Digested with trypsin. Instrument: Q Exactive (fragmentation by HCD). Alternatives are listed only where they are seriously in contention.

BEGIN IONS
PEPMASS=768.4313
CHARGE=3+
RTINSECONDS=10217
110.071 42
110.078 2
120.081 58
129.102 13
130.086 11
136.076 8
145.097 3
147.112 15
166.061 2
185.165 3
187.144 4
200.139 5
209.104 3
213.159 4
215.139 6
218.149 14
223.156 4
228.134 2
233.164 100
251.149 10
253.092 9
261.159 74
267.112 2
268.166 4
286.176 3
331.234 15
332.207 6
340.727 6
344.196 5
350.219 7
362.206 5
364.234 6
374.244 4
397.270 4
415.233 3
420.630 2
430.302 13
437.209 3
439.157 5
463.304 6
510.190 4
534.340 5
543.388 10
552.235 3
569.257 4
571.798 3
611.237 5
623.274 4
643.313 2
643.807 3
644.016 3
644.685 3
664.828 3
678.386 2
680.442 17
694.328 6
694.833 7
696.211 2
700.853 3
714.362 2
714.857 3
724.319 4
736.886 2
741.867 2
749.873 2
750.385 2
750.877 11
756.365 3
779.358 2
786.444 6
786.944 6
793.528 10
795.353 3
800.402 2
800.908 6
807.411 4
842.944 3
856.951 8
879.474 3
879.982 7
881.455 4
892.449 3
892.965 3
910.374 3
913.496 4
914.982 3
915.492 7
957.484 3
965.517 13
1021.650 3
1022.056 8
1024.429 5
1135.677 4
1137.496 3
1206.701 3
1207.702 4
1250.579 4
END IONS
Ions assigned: 147.112 [y1], 218.149 [y2], 331.234 [y3], 430.302 [y4], 543.388 [y5], 680.442 [y6], 340.727 [y6²⁺], 793.528 [y7], 397.270 [y7²⁺], 1135.677 [y10], 1206.701 [y11], 786.444 [y14²⁺], 879.474 [y16²⁺], 914.982 [y17²⁺], 965.517 [y18²⁺], 644.016 [y18³⁺], 1022.056 [y19²⁺], 261.159 [b2], 374.244 [b3], 129.102 [y1-H2O], 130.086 [y1-NH3], 200.139 [y2-H2O], 332.207 [y6-NH3²⁺], 233.164 [a2], 185.165 [internal LV-CO], 187.144 [internal IT-CO], 213.159 [internal LV], 215.139 [internal IT], 223.156 [internal IH-CO], 228.134 [internal NI], 251.149 [internal IH], 253.092 [internal HD], 268.166 [internal ITA-H2O], 286.176 [internal ITA], 344.196 [internal FIT-H2O], 350.219 [internal HLV], 362.206 [internal FIT], 364.234 [internal IIH], 439.157 [internal GEHD], 463.304 [internal IHLV], 110.071 [immonium H], 120.081 [immonium F], 786.944 [y14²⁺ 13C], 879.982 [y16²⁺ 13C], 1207.702 [y11 13C]
Proposed sequence: IFITAGEHDLADNIIHLVLAK (99%)
PTMs: none
Monoisotopic mass: 2302.2685 Da
Explained intensity: 75%
Cleavages seen: 14 of 20
Precursor neutral mass: 2302.272 Da